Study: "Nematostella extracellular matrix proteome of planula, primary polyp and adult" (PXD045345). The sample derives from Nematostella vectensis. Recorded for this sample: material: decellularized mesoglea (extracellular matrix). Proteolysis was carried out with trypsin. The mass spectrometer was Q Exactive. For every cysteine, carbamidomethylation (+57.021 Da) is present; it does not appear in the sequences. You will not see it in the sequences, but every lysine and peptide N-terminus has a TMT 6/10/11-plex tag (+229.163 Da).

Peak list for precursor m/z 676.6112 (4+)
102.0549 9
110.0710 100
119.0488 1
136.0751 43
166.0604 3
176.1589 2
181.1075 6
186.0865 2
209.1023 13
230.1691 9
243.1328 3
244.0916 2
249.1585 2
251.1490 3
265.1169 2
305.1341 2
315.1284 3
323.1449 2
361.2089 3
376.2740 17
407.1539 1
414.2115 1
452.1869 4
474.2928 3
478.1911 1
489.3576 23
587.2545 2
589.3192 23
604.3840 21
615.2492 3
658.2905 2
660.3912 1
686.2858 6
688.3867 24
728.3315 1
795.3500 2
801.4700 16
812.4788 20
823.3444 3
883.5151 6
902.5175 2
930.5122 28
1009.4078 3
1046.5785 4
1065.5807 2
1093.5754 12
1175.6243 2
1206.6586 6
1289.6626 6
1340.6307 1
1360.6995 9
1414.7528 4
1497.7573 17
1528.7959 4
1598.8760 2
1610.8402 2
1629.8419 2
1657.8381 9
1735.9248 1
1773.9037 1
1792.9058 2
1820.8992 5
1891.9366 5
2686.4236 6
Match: MLDVLEYIHANEYAHADIK [0.99]
PTMs: only the fixed ones; Formula: C117[13C]8H193N27[15N]2O35S; Intensity explained: 92%; Backbone bonds with an ion: 17 of 18; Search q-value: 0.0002; Protein match: non-specific serine/threonine protein kinase (NEMVEDRAFT_v1g12051, A7SXP0); Location: 156-174; Species: Nematostella vectensis; Measured neutral mass: 2702.416 Da
Ion assignments: E immonium (102.0549), H immonium (110.0710), Y immonium (136.0751), internal HA-28 (181.1075), internal AN (186.0865), internal HA (209.1023), whole tag (230.1691), internal LE (243.1328), internal NE (244.0916), internal IH (251.1490), internal ANE (315.1284), internal HAN (323.1449), b1 (361.2089), y1 (376.2740), internal NEY (407.1539), internal YIH (414.2115), internal HANE (452.1869), b2 (474.2928), internal ANEY (478.1911), y2 (489.3576), b3 (589.3192), y3 (604.3840), a4 (660.3912), b4 (688.3867), b5 (801.4700), y5 (812.4788), y6 (883.5151), a6 (902.5175), b6 (930.5122), y7 (1046.5785), a7 (1065.5807), b7 (1093.5754), y8 (1175.6243), b8 (1206.6586), y9 (1289.6626), y10 (1360.6995), b10 (1414.7528), y11 (1497.7573), b11 (1528.7959), y12 (1610.8402), a12 (1629.8419), b12 (1657.8381), y13 (1773.9037), a13 (1792.9058), b13 (1820.8992), b14 (1891.9366)